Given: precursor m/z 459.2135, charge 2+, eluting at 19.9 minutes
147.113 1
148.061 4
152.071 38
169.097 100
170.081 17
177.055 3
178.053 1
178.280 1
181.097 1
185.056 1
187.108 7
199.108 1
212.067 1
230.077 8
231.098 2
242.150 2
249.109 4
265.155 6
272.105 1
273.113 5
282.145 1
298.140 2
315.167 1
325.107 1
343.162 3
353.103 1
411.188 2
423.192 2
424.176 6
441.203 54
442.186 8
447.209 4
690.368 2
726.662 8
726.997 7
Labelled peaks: 230.077: b2; 249.109: y2; 148.061: y1; 447.209: y4; 343.162: b3; 231.098: y2-18; 212.067: b2-18; 315.167: a3
Likeliest peptide: DNIQPTTE [90%]
Modifications: none
Calculated monoisotopic mass: 916.4138 Da
Share of listed intensity explained: 9%
Backbone bonds with an ion: 5 of 7
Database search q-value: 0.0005
Measured neutral mass: 916.412 Da
Order not fixed by the main ion series: D1-N2, P5-T6

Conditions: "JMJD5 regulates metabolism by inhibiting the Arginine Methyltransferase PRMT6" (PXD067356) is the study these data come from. Organisms in this study: Homo sapiens and Mus musculus. The sample: genotype: JMJD5 catalytically dead mutant. Protease: trypsin. Measured on Orbitrap Fusion Lumos (HCD).